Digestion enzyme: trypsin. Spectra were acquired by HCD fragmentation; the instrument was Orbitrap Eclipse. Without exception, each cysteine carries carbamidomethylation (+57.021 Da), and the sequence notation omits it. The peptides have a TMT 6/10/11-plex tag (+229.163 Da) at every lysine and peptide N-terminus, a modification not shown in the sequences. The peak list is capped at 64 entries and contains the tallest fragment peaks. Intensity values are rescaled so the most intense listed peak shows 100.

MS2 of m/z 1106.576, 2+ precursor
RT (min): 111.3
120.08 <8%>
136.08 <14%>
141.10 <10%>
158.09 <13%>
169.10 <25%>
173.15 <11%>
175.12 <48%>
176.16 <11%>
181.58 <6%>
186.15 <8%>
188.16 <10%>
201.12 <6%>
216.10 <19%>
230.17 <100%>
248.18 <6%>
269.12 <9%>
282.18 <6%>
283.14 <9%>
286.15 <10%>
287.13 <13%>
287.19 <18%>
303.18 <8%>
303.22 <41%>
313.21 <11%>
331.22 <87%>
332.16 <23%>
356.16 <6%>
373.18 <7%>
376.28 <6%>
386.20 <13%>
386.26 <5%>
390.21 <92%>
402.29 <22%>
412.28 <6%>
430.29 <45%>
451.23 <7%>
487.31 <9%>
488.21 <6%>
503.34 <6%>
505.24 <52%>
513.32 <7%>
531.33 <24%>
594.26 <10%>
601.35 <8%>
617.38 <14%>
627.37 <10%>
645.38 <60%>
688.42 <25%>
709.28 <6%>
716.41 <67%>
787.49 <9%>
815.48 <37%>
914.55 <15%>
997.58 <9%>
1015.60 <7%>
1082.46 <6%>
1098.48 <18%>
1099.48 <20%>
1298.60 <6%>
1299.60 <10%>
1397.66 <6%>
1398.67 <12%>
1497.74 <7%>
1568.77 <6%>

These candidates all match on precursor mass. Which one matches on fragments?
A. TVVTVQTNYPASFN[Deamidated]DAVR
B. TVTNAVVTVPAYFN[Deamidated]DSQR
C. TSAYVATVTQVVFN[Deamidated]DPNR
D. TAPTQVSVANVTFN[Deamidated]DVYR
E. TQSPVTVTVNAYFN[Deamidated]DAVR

Answer: B
b and y ion matches: 3 for A, 15 for B, 2 for C, 2 for D and 2 for E.

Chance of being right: 0.98
Fragment ions: 230.17 [intact tag], 390.21 [y3], 331.22 [b1], 716.41 [b5], 645.38 [b4], 505.24 [y4], 175.12 [y1], 430.29 [b2], 303.22 [a1], 815.48 [b6], 169.10 [internal PA], 688.42 [a5], 531.33 [b3], 332.16 [internal PAY], 402.29 [a2], 1099.48 [y9 isotope], 216.10 [internal TN], 1098.48 [y9], 914.55 [b7], 617.38 [a4], 136.08 [imm Y], 287.13 [internal TNA], 386.20 [internal VTNA], 158.09 [y1-NH3], 594.26 [internal PAYFN[Deamidated]], 286.15 [y2-NH3], 141.10 [internal PA-CO], 1299.60 [y11 isotope], 627.37 [b4-H2O], 997.58 [b8-H2O], 787.49 [a6], 269.12 [internal TNA-H2O], 120.08 [imm F], 303.18 [y2], 513.32 [b3-H2O], 373.18 [y3-NH3], 1015.60 [b8], 1298.60 [y11], 1397.66 [y12], 709.28 [internal PAYFN[Deamidated]D], 201.12 [internal VT], 412.28 [b2-H2O], 488.21 [y4-NH3], 503.34 [a3]